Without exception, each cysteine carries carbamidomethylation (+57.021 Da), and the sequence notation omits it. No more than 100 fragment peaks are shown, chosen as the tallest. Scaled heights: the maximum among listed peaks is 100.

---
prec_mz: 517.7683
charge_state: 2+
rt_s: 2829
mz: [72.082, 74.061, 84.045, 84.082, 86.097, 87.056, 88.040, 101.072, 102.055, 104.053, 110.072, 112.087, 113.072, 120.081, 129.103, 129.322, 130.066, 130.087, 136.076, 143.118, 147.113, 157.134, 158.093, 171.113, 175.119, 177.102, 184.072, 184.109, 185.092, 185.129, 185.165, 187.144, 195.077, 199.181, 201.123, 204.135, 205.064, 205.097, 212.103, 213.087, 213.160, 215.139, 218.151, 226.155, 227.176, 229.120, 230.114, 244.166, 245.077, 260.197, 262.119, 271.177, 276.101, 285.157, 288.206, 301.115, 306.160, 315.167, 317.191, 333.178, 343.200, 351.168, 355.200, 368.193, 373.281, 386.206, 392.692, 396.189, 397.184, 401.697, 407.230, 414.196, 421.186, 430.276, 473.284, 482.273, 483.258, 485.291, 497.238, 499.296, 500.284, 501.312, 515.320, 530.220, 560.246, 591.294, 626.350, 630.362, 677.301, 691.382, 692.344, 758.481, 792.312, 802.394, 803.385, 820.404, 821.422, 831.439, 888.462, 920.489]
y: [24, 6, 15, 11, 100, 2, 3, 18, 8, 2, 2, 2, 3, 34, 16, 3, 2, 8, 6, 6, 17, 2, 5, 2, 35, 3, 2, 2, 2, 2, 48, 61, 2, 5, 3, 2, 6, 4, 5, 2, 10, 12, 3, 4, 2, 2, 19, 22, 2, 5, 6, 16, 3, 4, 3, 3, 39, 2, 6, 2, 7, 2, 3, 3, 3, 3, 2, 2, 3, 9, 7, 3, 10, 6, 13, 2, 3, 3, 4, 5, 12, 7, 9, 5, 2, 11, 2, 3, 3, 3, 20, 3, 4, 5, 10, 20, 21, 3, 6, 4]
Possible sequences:
1. TLQTGIDMR - confident
Elemental formula: C42H75N13O15S
Theoretical neutral mass: 1033.5226 Da
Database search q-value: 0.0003
Labelled peaks:
74.061  a(1)
84.045  imm(Q-NH3)
86.097  imm(L/I)
88.040  imm(D)
101.072  imm(Q)
104.053  imm(M)
112.087  imm(R-NH3)
158.093  y(1)-NH3
175.119  y(1)
187.144  a(2)
215.139  b(2)
306.160  y(2)
343.200  b(3)
401.697  y(7)-H2O²⁺
421.186  y(3)
483.258  b(5)-H2O
591.294  y(5)
692.344  y(6)
802.394  y(7)-H2O
820.404  y(7)

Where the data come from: Sample from Segatella baroniae B14. Protease: trypsin. Spectra were recorded on Q Exactive HF using HCD fragmentation.